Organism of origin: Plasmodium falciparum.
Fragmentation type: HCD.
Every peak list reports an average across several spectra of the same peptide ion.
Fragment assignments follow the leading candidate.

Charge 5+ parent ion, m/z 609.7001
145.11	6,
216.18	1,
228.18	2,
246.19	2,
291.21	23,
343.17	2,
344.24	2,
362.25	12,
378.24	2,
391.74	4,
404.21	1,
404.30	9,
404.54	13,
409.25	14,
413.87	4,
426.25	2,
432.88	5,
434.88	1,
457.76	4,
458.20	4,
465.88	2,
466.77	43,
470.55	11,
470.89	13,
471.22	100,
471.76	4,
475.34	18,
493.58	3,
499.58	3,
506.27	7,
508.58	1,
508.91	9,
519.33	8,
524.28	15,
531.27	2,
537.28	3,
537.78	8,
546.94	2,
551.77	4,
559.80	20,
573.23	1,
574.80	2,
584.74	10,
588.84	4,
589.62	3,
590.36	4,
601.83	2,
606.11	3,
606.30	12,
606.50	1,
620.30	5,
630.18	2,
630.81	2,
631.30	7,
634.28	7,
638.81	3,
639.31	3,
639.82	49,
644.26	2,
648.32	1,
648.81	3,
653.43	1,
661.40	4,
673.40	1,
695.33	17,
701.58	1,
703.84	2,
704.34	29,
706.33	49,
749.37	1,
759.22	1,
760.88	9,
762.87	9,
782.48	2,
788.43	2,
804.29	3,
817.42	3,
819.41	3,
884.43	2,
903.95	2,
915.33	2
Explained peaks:
471.22	b9³⁺
639.82	y10²⁺
706.33	b9²⁺
466.77	y7²⁺
704.34	y11²⁺
291.21	y1
559.80	y9²⁺
475.34	y3
695.33	y11-H2O²⁺
524.28	y8²⁺
409.25	y6²⁺
362.25	y2
508.91	b10³⁺
762.87	b10²⁺
760.88	y12²⁺
631.30	y10-NH3²⁺
145.11	tag ion
620.30	b7²⁺
432.88	b8³⁺
590.36	y4
661.40	y5
413.87	b7³⁺
391.74	b4²⁺
458.20	internal ADDR
551.77	b6²⁺
471.76	b5²⁺
457.76	y7-H2O²⁺
589.62	b12³⁺
648.81	b8²⁺
817.42	y13²⁺
819.41	b11²⁺
630.81	y10-H2O²⁺
343.17	internal DRA
344.24	y2-H2O
782.48	b4
648.32	y16³⁺
216.18	a1
653.43	b3
Peptide: [+144.1021]-VHK[+144.1021]EC[+57.0215]C[+57.0215]HGDLLEC[+57.0215]ADDRADLAK[+144.1021]
P(correct): 99%
Theoretical neutral mass: 3043.4639 Da | Explained intensity: 75% | Backbone bonds with an ion: 19 of 21 | Order not shown by the fragments: V1-K3